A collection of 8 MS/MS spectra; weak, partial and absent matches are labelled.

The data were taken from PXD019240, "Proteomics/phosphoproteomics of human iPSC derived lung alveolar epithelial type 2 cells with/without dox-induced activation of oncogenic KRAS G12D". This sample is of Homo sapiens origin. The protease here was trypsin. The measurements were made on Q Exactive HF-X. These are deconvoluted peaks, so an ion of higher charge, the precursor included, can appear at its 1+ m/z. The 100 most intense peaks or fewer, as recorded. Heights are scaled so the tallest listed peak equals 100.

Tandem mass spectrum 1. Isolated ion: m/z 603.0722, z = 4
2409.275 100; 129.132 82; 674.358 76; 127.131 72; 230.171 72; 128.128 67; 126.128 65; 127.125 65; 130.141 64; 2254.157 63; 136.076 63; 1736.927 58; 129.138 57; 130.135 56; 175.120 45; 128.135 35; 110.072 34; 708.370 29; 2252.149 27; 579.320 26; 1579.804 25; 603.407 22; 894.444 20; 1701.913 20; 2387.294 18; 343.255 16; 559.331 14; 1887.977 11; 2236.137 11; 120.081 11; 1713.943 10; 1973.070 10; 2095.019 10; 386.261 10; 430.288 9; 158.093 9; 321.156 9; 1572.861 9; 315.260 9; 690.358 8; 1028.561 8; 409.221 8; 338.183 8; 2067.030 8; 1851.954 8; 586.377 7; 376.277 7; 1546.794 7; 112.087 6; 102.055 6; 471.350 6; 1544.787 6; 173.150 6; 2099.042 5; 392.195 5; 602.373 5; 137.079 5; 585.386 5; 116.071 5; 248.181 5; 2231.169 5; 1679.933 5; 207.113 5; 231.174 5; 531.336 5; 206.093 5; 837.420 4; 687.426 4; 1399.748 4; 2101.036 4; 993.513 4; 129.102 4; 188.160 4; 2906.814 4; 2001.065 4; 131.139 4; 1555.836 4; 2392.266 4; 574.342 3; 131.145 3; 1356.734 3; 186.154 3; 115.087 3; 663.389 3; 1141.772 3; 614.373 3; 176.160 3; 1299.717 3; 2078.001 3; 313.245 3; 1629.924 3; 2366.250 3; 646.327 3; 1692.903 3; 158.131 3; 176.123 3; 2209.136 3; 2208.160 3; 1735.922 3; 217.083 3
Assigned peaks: no assignments
Peptide candidates: no reliable match

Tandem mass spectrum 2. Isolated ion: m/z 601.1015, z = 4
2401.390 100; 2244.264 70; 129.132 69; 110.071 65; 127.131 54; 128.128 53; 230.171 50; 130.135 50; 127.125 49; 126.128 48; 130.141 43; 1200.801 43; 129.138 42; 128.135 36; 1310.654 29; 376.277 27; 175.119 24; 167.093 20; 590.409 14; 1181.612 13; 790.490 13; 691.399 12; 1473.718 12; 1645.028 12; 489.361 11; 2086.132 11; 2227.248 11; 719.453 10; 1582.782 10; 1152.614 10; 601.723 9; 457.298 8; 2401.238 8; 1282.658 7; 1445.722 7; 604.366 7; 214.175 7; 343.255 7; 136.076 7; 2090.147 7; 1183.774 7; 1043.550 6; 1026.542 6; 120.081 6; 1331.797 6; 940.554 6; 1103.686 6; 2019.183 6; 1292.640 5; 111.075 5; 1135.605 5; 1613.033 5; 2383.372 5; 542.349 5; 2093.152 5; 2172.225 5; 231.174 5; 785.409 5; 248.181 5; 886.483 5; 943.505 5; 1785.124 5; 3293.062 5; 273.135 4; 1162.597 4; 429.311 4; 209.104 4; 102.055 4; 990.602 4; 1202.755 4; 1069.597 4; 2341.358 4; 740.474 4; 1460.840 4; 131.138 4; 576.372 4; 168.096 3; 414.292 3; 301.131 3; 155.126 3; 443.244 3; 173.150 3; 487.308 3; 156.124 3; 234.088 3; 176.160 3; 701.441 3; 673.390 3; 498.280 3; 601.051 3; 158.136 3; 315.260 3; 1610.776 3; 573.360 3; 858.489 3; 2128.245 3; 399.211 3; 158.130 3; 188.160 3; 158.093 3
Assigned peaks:
175.119 → y1 +R
740.474 → y4 +K[TMT6plex]HA
940.554 → y6 +AE
1069.597 → y7 +E
990.602 → b6
1103.686 → b7 +L
1202.755 → b8 +V
1331.797 → b9 +E
1460.840 → b10 +E
158.093 → y1-17
1181.612 → y8-17
102.055 → imm(E)
110.071 → imm(H)
230.171 → tag ion
126.128 → tag reporter
127.125 → tag reporter
127.131 → tag reporter
128.128 → tag reporter
128.135 → tag reporter
129.132 → tag reporter
129.138 → tag reporter
130.135 → tag reporter
130.141 → tag reporter
131.138 → tag reporter
111.075 → imm(H) M+1
231.174 → tag ion M+1
Peptide candidates:
  [TMT6plex]-SAGK[TMT6plex]TSLVEEAEK[TMT6plex]HAR picked at isotope +1 | fairly high

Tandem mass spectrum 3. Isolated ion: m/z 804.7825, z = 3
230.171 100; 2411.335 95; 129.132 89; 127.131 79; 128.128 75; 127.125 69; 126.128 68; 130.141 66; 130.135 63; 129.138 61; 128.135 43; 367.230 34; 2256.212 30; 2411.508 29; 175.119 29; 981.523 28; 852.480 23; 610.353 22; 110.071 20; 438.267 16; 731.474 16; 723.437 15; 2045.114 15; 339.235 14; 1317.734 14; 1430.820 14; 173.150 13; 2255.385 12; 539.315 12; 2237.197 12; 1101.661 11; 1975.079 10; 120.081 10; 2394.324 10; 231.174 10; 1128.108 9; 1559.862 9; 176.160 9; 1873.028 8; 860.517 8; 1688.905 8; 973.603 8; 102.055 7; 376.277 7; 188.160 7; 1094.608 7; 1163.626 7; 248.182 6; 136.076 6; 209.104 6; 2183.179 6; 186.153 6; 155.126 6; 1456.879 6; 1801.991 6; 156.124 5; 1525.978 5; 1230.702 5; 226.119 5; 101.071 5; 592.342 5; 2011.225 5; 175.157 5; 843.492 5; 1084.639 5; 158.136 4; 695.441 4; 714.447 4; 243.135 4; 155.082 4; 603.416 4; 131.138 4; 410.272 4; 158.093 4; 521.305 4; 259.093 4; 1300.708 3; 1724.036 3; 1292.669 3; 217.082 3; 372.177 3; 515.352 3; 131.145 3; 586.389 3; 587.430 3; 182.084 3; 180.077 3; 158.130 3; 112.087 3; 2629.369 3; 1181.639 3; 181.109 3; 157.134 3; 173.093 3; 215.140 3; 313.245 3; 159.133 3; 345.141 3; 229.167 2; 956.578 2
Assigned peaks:
175.119 → y1 +R
603.416 → y3 +AK[TMT6plex]
731.474 → y4 +Q
860.517 → y5 +E
973.603 → y6 +L
1101.661 → y7 +Q
1230.702 → y8 +E
1317.734 → y9 +S
1430.820 → y10 +L
1559.862 → y11 +E
1688.905 → y12 +E
1801.991 → y13 +L
1873.028 → y14 +A
2045.114 → y16 +AT
367.230 → b1 +[TMT6plex]-H
438.267 → b2 +A
539.315 → b3 +T
610.353 → b4 +A
723.437 → b5 +L
852.480 → b6 +E
981.523 → b7 +E
1094.608 → b8 +L
1181.639 → b9 +S
158.093 → y1-17
515.352 → y2-17
586.389 → y3-17
714.447 → y4-17
843.492 → y5-17
956.578 → y6-17
1084.639 → y7-17
1300.708 → y9-17
521.305 → b3-18
592.342 → b4-18
1163.626 → b9-18
1292.669 → b10-18
339.235 → a1
410.272 → a2
695.441 → a5
2411.335 → parent
155.082 → internal-AT-18
173.093 → internal-AT
215.140 → internal-LE-28
217.082 → internal-SE
243.135 → internal-LE
259.093 → internal-EE
345.141 → internal-SEQ
372.177 → internal-LEE
101.071 → imm(Q)
102.055 → imm(E)
110.071 → imm(H)
112.087 → imm(R-17)
230.171 → tag ion
126.128 → tag reporter
127.125 → tag reporter
127.131 → tag reporter
128.128 → tag reporter
128.135 → tag reporter
129.132 → tag reporter
129.138 → tag reporter
130.135 → tag reporter
130.141 → tag reporter
131.138 → tag reporter
131.145 → tag reporter
231.174 → tag ion M+1
Peptide candidates:
  [TMT6plex]-HATALEELSEQLEQAK[TMT6plex]R picked at isotope +1 | high

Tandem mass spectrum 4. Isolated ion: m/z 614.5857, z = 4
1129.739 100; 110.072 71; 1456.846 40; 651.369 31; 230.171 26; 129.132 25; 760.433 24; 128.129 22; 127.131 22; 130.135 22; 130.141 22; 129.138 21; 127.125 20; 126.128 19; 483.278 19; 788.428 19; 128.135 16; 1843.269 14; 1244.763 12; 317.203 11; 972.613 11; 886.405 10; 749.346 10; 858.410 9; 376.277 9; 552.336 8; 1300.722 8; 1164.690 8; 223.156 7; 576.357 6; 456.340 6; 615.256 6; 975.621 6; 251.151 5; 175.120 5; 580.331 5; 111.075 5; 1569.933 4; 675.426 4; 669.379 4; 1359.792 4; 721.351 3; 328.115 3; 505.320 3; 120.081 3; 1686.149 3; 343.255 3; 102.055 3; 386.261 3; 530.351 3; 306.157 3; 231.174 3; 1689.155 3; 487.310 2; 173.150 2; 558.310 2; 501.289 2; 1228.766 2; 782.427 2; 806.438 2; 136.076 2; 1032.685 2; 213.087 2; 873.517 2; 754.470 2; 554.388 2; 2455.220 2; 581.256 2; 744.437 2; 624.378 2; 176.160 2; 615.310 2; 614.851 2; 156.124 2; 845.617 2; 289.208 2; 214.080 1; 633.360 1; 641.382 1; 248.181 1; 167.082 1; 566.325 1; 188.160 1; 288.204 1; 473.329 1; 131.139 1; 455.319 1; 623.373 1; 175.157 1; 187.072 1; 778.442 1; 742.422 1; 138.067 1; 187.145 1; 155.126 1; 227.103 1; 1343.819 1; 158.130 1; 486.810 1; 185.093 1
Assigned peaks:
376.277 → y1 +K[TMT6plex]
505.320 → y2 +E
576.357 → y3 +A
675.426 → y4 +V
1032.685 → y5 +K[TMT6plex]
1129.739 → y6 +P
1244.763 → y7 +D
1359.792 → y8 +D
1456.846 → y9 +P
1569.933 → y10 +L
317.203 → b1 +[TMT6plex]-S
581.256 → b3 +PS[Phospho]
749.346 → b5 +PA
886.405 → b6 +H
487.310 → y2-18
483.278 → b3-98
580.331 → b4-98
651.369 → b5-98
788.428 → b6-98
289.208 → a1
386.261 → a2
721.351 → a5
858.410 → a6
185.093 → internal-PD-28
213.087 → internal-PD
223.156 → internal-HL-28
251.151 → internal-HL
306.157 → internal-PAH
328.115 → internal-PDD
455.319 → internal-PK[TMT6plex]
554.388 → internal-PK[TMT6plex]V
754.470 → internal-PK[TMT6plex]VAE
782.427 → internal-PDDPK[TMT6plex]
102.055 → imm(E)
110.072 → imm(H)
230.171 → tag ion
126.128 → tag reporter
127.125 → tag reporter
127.131 → tag reporter
128.129 → tag reporter
128.135 → tag reporter
129.132 → tag reporter
129.138 → tag reporter
130.135 → tag reporter
130.141 → tag reporter
131.139 → tag reporter
111.075 → imm(H) M+1
231.174 → tag ion M+1
Peptide candidates:
  [TMT6plex]-SPS[Phospho]PAHLPDDPK[TMT6plex]VAEK[TMT6plex] | fairly high

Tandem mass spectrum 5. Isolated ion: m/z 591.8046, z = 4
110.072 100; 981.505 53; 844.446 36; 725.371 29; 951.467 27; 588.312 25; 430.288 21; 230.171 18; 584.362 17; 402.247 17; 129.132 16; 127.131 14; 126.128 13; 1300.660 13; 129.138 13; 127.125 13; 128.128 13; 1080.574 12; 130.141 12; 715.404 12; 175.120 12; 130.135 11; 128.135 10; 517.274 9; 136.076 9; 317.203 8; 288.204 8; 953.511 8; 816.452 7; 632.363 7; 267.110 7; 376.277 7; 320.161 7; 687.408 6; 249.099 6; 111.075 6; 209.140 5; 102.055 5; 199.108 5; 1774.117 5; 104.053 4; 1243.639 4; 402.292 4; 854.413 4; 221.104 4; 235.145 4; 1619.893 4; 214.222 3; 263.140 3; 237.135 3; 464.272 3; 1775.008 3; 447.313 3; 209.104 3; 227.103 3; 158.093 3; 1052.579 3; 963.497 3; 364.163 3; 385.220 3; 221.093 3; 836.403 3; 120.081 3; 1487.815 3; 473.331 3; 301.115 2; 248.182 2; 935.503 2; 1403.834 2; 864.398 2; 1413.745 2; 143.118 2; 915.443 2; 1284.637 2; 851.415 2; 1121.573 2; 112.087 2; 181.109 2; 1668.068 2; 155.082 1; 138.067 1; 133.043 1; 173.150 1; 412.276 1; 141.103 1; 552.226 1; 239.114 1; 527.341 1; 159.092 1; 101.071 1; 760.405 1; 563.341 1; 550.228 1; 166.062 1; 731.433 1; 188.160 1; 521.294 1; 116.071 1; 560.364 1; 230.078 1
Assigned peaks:
175.120 → y1 +R
288.204 → y2 +L
402.247 → y3 +N
517.274 → y4 +D
588.312 → y5 +A
725.371 → y6 +H
854.413 → y7 +E
951.467 → y8 +P
1121.573 → y10 +GI
1284.637 → y11 +Y
317.203 → b1 +[TMT6plex]-S
430.288 → b2 +L
527.341 → b3 +P
584.362 → b4 +G
715.404 → b5 +M
844.446 → b6 +E
981.505 → b7 +H
1080.574 → b8 +V
1243.639 → b9 +Y
1300.660 → b10 +G
1413.745 → b11 +I
158.093 → y1-17
385.220 → y3-17
836.403 → y7-18
412.276 → b2-18
963.497 → b7-18
402.292 → a2
687.408 → a5
816.452 → a6
953.511 → a7
1052.579 → a8
155.082 → internal-PG
181.109 → internal-HA-28
199.108 → internal-PE-28
209.104 → internal-HA
209.140 → internal-HV-28
221.093 → internal-YG
227.103 → internal-PE
230.078 → internal-DN
235.145 → internal-VY-28
237.135 → internal-HV
239.114 → internal-EH-28
249.099 → internal-EH-18
263.140 → internal-VY
267.110 → internal-EH
301.115 → internal-ADN
320.161 → internal-VYG
364.163 → internal-PEH
550.228 → internal-PEHAD
552.226 → internal-PGMEH
102.055 → imm(E)
104.053 → imm(M)
110.072 → imm(H)
112.087 → imm(R-17)
136.076 → imm(Y)
230.171 → tag ion
126.128 → tag reporter
127.125 → tag reporter
127.131 → tag reporter
128.128 → tag reporter
128.135 → tag reporter
129.132 → tag reporter
129.138 → tag reporter
130.135 → tag reporter
130.141 → tag reporter
111.075 → imm(H) M+1
Peptide candidates:
  [TMT6plex]-SLPGMEHVYGIPEHADNLR | high

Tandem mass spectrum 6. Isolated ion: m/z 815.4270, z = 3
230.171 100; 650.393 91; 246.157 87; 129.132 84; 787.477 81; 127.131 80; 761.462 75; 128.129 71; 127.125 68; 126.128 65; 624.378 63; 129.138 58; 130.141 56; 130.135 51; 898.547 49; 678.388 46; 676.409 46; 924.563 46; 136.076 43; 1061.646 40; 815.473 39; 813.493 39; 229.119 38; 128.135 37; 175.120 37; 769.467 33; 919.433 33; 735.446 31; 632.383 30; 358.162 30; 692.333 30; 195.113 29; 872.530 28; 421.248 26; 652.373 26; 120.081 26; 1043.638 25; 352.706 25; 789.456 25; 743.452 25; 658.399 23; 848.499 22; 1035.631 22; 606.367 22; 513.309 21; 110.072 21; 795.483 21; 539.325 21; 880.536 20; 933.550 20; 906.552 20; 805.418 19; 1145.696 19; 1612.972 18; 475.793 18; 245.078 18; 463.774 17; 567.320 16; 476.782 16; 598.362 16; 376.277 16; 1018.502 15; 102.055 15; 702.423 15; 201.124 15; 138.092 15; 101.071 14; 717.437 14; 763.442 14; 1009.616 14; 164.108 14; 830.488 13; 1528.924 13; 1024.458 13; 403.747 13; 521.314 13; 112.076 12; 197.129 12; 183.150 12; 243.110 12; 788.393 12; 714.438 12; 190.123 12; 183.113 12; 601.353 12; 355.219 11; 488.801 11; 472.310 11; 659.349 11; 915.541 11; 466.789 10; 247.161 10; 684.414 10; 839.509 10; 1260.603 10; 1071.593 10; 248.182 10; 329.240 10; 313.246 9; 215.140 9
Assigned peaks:
175.120 → y1 +R
246.157 → y2 +A
659.349 → y6
788.393 → y7 +E
919.433 → y8 +M
1018.502 → y9 +V
1260.603 → y11 +NQ
229.119 → b2 +ID
358.162 → b3 +E
1071.593 → b7
201.124 → a2
101.071 → imm(Q)
102.055 → imm(E)
230.171 → tag ion
126.128 → tag reporter
127.125 → tag reporter
127.131 → tag reporter
128.129 → tag reporter
128.135 → tag reporter
129.132 → tag reporter
129.138 → tag reporter
130.135 → tag reporter
130.141 → tag reporter
247.161 → y2 M+1
Peptide candidates:
  IDEINK[TMT6plex]ELNQVMEQLGDAR | fairly high

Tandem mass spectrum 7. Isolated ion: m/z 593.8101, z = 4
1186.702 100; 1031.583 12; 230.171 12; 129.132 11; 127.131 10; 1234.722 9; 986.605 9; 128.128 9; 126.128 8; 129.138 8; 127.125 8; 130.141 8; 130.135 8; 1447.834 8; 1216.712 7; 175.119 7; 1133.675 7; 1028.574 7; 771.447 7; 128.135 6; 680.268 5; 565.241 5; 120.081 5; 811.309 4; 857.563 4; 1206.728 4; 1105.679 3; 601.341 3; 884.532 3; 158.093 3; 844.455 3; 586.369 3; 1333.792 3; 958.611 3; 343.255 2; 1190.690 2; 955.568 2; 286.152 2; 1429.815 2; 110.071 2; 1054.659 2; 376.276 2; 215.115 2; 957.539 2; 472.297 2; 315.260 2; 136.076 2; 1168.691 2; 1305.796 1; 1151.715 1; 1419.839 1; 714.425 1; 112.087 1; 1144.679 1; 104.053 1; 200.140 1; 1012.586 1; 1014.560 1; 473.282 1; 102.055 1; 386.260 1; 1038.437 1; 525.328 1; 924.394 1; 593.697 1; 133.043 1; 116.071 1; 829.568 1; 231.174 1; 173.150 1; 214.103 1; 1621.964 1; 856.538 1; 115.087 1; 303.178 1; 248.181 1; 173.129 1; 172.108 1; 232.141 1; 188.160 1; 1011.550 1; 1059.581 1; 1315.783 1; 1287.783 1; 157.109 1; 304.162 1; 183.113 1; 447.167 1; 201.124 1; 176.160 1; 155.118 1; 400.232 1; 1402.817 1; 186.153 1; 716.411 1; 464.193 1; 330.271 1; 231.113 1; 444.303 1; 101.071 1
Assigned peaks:
175.119 → y1 +R
304.162 → y2 +E
464.193 → y3 +C[Carbamidomethyl]
565.241 → y4 +T
680.268 → y5 +D
811.309 → y6 +M
924.394 → y7 +I
1038.437 → y8 +N
386.260 → b2 +[TMT6plex]-GV
857.563 → b4 +NK[TMT6plex]
986.605 → b5 +E
1133.675 → b6 +F
1234.722 → b7 +T
1333.792 → b8 +V
1447.834 → b9 +N
157.109 → y1-18
158.093 → y1-17
286.152 → y2-18
447.167 → y3-17
1216.712 → b7-18
1315.783 → b8-18
1429.815 → b9-18
829.568 → a4
958.611 → a5
1105.679 → a6
1206.728 → a7
1305.796 → a8
1419.839 → a9
102.055 → imm(E)
104.053 → imm(M)
112.087 → imm(R-17)
120.081 → imm(F)
133.043 → imm(C(cam))
230.171 → tag ion
126.128 → tag reporter
127.125 → tag reporter
127.131 → tag reporter
128.128 → tag reporter
128.135 → tag reporter
129.132 → tag reporter
129.138 → tag reporter
130.135 → tag reporter
130.141 → tag reporter
231.174 → tag ion M+1
Peptide candidates:
  [TMT6plex]-GVNK[TMT6plex]EFTVNIMDTC[Carbamidomethyl]ER picked at isotope +1 | high

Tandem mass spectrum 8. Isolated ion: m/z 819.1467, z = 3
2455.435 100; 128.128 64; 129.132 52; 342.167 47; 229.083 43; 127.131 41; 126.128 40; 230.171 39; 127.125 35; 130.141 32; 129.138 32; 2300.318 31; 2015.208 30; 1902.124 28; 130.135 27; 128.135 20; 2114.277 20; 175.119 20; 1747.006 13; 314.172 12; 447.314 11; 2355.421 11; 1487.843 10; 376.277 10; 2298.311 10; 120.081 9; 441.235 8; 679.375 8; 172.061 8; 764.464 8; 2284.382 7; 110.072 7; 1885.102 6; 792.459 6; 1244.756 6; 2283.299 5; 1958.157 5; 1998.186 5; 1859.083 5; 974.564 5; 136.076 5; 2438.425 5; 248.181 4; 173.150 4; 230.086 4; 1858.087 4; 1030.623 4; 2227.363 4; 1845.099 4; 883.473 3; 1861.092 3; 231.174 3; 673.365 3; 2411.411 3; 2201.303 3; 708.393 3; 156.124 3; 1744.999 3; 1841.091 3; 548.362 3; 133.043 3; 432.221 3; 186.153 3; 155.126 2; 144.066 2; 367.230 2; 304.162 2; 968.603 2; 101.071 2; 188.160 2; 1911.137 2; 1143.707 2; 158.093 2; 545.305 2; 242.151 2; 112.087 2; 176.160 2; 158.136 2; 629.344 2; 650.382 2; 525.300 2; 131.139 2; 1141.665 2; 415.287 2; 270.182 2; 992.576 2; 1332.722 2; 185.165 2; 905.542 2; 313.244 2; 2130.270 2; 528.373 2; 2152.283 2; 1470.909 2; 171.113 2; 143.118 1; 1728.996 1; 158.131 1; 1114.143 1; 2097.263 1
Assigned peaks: no assignments
Peptide candidates: none found